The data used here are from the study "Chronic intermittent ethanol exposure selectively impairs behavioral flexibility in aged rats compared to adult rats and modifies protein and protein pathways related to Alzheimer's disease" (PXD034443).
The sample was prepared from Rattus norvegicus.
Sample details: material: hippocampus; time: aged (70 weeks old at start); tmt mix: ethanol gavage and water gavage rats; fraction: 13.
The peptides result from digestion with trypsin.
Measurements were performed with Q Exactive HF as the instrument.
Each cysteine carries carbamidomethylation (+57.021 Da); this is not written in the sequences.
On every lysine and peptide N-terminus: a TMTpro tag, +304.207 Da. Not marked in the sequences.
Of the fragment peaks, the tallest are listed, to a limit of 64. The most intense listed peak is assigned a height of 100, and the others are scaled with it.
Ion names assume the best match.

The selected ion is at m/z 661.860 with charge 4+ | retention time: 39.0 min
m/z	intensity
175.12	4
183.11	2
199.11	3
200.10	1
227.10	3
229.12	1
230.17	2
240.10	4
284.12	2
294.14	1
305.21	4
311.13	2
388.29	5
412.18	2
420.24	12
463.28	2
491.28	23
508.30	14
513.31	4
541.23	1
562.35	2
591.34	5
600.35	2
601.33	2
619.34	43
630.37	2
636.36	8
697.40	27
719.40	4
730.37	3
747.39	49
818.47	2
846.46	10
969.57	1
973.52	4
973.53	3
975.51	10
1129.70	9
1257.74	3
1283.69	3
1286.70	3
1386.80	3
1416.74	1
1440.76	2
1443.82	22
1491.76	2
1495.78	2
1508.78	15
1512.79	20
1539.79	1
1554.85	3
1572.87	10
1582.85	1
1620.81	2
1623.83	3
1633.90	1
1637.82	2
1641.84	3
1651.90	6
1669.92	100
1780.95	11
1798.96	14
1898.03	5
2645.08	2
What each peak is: 175.12 [y1 +R] | 513.31 [y5] | 600.35 [y6 +S] | 697.40 [y7 +P] | 1129.70 [y8 +K] | 1386.80 [y10 +QE] | 1443.82 [y11 +G] | 1572.87 [y12 +E] | 1669.92 [y13 +P] | 1798.96 [y14 +E] | 1898.03 [y15 +V] | 420.24 [b1 +D] | 491.28 [b2 +A] | 619.34 [b3 +Q] | 747.39 [b4 +Q] | 846.46 [b5 +V] | 975.51 [b6 +E] | 1554.85 [y12-H2O] | 1651.90 [y13-H2O] | 1780.95 [y14-H2O] | 601.33 [b3-H2O] | 730.37 [b4-NH3] | 463.28 [a2] | 591.34 [a3] | 719.40 [a4] | 818.47 [a5] | 199.11 [int EP-CO] | 200.10 [int AQ] | 227.10 [int EP] | 229.12 [int VE] | 284.12 [int PEG] | 412.18 [int PEGQ] | 541.23 [int PEGQE] | 562.35 [int EK] | 973.53 [int PEGQEK] | 305.21 [intact tag]
Suggested sequence: DAQQVEPEGQEKPSPAAVR (secure, 99%)
PTMs: only the fixed ones | Chemical formula: C101[13C]14H188N28[15N]4O38 | Calculated monoisotopic mass: 2643.4113 Da | Intensity explained: 78% | Bonds covered: 14 of 18 | Source protein: Proline-rich coiled-coil 2C (Prrc2c, A0ABK0LXS5) | Position in protein: 2094-2112 | Species: Rattus norvegicus | Precursor neutral mass: 2643.411 Da | Order not shown by the fragments: Q10-E11, P15-V18